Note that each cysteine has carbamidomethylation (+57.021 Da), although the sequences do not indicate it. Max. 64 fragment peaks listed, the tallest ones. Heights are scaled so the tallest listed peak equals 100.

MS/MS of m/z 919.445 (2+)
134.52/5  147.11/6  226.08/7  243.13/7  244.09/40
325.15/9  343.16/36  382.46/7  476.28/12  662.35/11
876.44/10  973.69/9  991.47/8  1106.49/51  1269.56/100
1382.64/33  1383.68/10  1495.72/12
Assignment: ENVLLYN(+0.98)DVDADSTLR - 0.99
Modifications: deamidation on N7 | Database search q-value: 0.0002 | Order taken from the database: E1-N2, V9-D10, A11-D12, S13-R16
Interpreted peaks: 226.08 b2-H2O, 244.09 b2, 325.15 b3-H2O, 343.16 b3, 476.28 y4, 662.35 y6, 876.44 y8, 991.47 y9, 1106.49 y10, 1269.56 y11, 1382.64 y12, 1495.72 y13

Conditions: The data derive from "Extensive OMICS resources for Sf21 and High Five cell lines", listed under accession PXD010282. Species in the dataset: Spodoptera frugiperda and Trichoplusia ni. Experimental condition: strain: High Five; material: cells; extract: tryptic peptides, high pH reversed-phase prefractionated; method: MaxQuant Andromeda peak list, HCD FTMS. For digestion, trypsin was used. Peaks come from MaxQuant's processed lists, in which most multiply charged fragments are given as 1+.